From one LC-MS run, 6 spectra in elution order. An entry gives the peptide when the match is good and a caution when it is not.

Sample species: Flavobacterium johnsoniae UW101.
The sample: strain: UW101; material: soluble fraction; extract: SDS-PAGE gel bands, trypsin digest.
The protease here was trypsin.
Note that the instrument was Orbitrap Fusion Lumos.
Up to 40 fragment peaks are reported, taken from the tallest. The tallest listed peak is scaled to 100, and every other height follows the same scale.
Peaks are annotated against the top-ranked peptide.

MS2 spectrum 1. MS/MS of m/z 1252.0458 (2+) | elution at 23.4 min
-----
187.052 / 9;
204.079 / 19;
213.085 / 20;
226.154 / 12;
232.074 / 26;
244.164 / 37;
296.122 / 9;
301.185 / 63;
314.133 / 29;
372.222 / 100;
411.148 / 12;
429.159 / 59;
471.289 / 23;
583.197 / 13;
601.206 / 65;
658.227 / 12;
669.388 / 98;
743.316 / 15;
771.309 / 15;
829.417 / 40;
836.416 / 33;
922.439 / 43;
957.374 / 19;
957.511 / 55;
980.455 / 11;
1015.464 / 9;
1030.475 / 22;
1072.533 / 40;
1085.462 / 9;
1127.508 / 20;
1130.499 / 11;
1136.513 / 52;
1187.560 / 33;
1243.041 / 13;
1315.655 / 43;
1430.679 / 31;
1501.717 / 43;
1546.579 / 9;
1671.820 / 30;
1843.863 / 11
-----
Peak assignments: y2 +PK = 244.16, y3 +G = 301.19, y4 +A = 372.22, y5 +V = 471.29, y7 +PT = 669.39, y8 +C[+57.0215] = 829.42, y9 +K = 957.51, y10 +D = 1072.53, y11 +D = 1187.56, y12 +K = 1315.66, y13 +D = 1430.68, y14 +A = 1501.72, y16 +GI = 1671.82, y16++ = 836.42, y18 +GD = 1843.86, y18++ = 922.44, y20++ +TD = 1030.48, y22++ +PD = 1136.51, b2 +GC[+71.0371] = 232.07, b15 = 1546.58, y2-H2O = 226.15, y22-H2O++ = 1127.51, b18-H2O++ = 957.37, a2 = 204.08, precursor-H2O++ = 1243.04, int. PD = 213.09, int. PDT-H2O = 296.12, int. PDT = 314.13, int. PDTD = 429.16, int. PDTDGD = 601.21
Likeliest peptide: GC[+71.0371]PDTDGDGIADKDDKC[+57.0215]PTVAGPK
Match confidence: 75%
Measured neutral mass: 2502.077 Da

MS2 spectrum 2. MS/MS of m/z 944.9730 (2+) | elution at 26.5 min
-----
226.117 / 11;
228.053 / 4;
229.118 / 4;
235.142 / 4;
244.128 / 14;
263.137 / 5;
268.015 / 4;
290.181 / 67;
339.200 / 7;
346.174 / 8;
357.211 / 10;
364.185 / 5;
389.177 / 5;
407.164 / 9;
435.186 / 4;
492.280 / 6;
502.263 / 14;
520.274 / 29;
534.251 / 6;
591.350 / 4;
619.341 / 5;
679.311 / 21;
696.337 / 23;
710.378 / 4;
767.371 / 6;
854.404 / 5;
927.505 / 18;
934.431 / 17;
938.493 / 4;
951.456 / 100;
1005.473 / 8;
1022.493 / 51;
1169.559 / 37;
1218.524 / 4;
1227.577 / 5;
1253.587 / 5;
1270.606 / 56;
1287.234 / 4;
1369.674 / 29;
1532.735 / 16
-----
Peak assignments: y2 +SR[+28.0313] = 290.18, y6 = 696.34, y7 +A = 767.37, y8 +S = 854.40, y9 +P = 951.46, y10 +A = 1022.49, y11 +F = 1169.56, y12 +T = 1270.61, y13 +V = 1369.67, y14 +Y = 1532.74, b2 +ID = 229.12, b3 +K = 357.21, b4 +Y = 520.27, b5 +V = 619.34, b8 +TFA = 938.49, y6-NH3 = 679.31, y9-NH3 = 934.43, y10-NH3 = 1005.47, y12-NH3 = 1253.59, b3-H2O = 339.20, b4-H2O = 502.26, a4 = 492.28, int. APG = 226.12, int. YV-CO = 235.14, int. DK = 244.13, int. YV = 263.14, int. YVT-H2O = 346.17, int. YVT = 364.19, int. PGHD = 407.16
Likeliest peptide: IDKYVTFAPSAPGHDSR[+28.0313]
Match confidence: 90%
Elemental formula: C85H129N23O26
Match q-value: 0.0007
From protein: OmpA/MotB domain protein (Fjoh_0697, A5FM39)
Measured neutral mass: 1887.931 Da

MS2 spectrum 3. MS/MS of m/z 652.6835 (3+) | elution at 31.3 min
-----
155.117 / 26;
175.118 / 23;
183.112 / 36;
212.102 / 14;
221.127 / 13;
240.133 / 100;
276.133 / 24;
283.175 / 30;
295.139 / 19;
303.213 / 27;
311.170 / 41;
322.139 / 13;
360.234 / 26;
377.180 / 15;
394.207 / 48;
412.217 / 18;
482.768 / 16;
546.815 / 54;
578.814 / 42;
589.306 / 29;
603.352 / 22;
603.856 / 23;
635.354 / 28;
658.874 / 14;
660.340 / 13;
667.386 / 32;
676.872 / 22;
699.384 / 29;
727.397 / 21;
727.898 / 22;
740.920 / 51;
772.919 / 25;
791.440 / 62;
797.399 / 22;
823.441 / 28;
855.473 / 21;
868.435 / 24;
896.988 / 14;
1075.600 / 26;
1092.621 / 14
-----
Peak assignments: y2 +RK = 303.21, y9++ = 578.81, y10++ +I = 635.35, y11++ +Q = 699.38, y12++ +F = 772.92, y13++ +T = 823.44, b2 +[+26.0157]-VG = 183.11, b3 +G = 240.13, b4 +A = 311.17, b5 +T = 412.22, y9-CH4SO = 1092.62, y9-CH4SO++ = 546.82, y10-CH4SO++ = 603.35, y11-CH4SO++ = 667.39, y12-CH4SO++ = 740.92, y13-CH4SO++ = 791.44, b5-H2O = 394.21, a2 = 155.12, a4 = 283.18, int. TFQ = 377.18, y10-CH4SO++ M+1 = 603.86
Likeliest peptide: [+26.0157]-VGGATFQIPM[+15.9949]QIRPDRK
Match confidence: 85%
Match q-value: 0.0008
From protein: Small ribosomal subunit protein uS7 (rpsG, A5FMY4)
Measured neutral mass: 1955.029 Da

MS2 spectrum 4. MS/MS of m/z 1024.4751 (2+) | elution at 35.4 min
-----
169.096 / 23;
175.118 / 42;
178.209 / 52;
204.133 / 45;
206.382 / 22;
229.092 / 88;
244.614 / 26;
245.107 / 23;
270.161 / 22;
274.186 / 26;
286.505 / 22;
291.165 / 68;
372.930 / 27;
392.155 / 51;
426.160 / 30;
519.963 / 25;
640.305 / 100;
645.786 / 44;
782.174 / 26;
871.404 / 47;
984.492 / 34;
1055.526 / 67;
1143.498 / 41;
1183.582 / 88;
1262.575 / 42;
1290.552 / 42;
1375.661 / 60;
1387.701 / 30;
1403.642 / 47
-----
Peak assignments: y1 +R = 175.12, y2 +V = 274.19, y7 = 871.40, y8 +L = 984.49, y9 +A = 1055.53, y10 +Q = 1183.58, b2 +NN = 229.09, b3 +Y = 392.16
Likeliest peptide: NNYSADSIQALEGME[+14.0157]HVR
Match confidence: 20%
Lower-ranked matches: NNYSADSIQALE[+14.0157]GMEHVR 20%
Positional isomers that this scan does not fully resolve.
Measured neutral mass: 2046.936 Da

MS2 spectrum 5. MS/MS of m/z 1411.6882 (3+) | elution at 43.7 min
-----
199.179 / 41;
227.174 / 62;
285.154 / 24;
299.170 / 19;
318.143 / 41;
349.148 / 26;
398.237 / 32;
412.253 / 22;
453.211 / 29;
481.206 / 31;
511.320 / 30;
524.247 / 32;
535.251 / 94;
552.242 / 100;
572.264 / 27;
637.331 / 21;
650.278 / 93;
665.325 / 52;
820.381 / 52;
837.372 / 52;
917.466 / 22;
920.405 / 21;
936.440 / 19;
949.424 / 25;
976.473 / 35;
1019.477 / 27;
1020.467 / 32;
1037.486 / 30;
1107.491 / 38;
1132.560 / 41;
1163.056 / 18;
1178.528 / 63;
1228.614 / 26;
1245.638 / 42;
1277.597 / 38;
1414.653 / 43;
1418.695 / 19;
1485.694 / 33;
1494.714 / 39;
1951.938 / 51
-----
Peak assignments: y4 = 535.25, y5 +N[+0.9840] = 650.28, y7 +GI = 820.38, y8 +E = 949.42, y9 +A = 1020.47, y10 +S = 1107.49, y11 +A = 1178.53, y12 +V = 1277.60, y13 +H = 1414.65, y14 +A = 1485.69, y19 = 1951.94, y19++ = 976.47, y29++ = 1494.71, b2 +IL = 227.17, b5 +VNA = 511.32, b8 +YNE = 917.47, b10 +TN = 1132.56, b11 +I = 1245.64, b11-NH3 = 1228.61, a2 = 199.18, int. VNA = 285.15, int. PGY = 318.14, int. NAY = 349.15, int. LVNA = 398.24, int. PGYY = 481.21, int. PGYYA = 552.24, int. PGYYAI = 665.33
Likeliest peptide: ILVNAYNETNIPGYYAIGDVTPGQALAHVASAEGIN[+0.9840]C[+57.0215]VEK
Match confidence: 90%
Elemental formula: C187H290N48O62S
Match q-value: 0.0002
From protein: Dihydrolipoyl dehydrogenase (Fjoh_4676, A5FAU2)
Measured neutral mass: 4232.043 Da

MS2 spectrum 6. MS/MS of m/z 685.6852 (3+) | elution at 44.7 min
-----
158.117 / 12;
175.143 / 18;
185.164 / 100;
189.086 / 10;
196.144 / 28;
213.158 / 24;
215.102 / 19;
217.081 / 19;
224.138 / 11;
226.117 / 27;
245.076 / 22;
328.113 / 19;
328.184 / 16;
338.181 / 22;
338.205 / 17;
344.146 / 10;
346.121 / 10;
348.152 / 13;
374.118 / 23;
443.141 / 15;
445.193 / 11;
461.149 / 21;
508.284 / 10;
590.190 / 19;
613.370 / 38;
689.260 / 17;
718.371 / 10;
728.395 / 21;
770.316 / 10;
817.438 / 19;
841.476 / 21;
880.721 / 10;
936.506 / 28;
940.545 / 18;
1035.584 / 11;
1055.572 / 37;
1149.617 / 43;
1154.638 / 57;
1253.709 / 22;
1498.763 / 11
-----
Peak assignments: none
Likeliest peptide: not identified
Measured neutral mass: 2054.034 Da